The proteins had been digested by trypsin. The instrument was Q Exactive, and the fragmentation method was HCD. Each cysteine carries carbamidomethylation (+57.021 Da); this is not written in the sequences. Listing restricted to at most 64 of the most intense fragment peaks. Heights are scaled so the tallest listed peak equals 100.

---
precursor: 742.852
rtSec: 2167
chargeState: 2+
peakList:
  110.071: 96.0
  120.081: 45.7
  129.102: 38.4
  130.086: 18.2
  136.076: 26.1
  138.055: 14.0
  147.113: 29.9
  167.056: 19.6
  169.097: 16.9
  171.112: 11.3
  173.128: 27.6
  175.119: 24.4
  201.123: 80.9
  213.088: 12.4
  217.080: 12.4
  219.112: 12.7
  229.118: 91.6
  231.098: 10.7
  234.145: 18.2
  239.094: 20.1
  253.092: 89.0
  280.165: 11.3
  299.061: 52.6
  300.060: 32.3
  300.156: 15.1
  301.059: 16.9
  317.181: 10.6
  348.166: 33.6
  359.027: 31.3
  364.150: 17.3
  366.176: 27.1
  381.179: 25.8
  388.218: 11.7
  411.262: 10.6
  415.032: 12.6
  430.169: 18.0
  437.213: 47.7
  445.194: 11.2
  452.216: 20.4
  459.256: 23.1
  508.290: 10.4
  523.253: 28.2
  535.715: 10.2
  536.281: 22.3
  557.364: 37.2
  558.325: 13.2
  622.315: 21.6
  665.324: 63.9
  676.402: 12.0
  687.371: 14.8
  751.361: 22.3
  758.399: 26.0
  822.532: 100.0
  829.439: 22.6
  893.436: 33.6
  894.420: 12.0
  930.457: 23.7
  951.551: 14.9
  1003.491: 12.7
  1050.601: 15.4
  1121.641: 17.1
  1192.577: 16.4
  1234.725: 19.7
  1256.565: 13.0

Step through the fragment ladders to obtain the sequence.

The precursor ion (m/z 742.852, charge 2+) has a neutral mass of 1483.689 Da.

Start at 19.018 (water plus a proton) and follow the y series from the C-terminus:
y1 147.113: +128.095 = K
y2 234.145: +87.032 = S
y3 381.179: +147.034 = M(+15.99)
y4 452.216: +71.037 = A
y5 523.253: +71.037 = A
y6 622.315: +99.062 = V
y7 751.361: +129.046 = E
y9 893.436: +142.075 = perhaps A + A
y 1256.565: +363.129 = residues not identified by this step
Gap from the last y ion to MH+: 228.13 = residues not identified by this step

The b ladder begins at 1.007 (a proton) and is read from the N-terminus:
b2 229.118: +228.111 = perhaps D + L/I, or E + V, or M + P (order unknown)
b4 445.194: +216.076 = perhaps D + T, or E + S (order unknown)

b 445.194 plus y 893.436 differs from the neutral mass plus two protons by 147.07 = F

So far the sequence reads (228.111 Da)(216.076 Da)F(142.075 Da)EVAAM(ox)SK, with masses in place of the unread parts.

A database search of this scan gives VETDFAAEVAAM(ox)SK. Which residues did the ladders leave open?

228.111 = VE (calculated 228.111)
216.076 = TD (calculated 216.075)
142.075 = AA (calculated 142.074)
Whole peptide: calculated 1483.686 Da, measured 1483.689.

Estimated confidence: confident
Identified fragments: 229.118: b2, 201.123: a2, 120.081: imm F, 129.102: y1-H2O, 893.436: y9, 147.113: y1, 523.253: y5, 758.399: y8-CH4SO, 381.179: y3, 459.256: y5-CH4SO, 829.439: y9-CH4SO, 751.361: y7, 622.315: y6, 452.216: y4, 234.145: y2, 130.086: y1-NH3, 364.150: y3-NH3, 1192.577: y12-CH4SO, 300.156: internal AEV, 558.325: y6-CH4SO, 1256.565: y12, 388.218: y4-CH4SO, 445.194: b4, 317.181: y3-CH4SO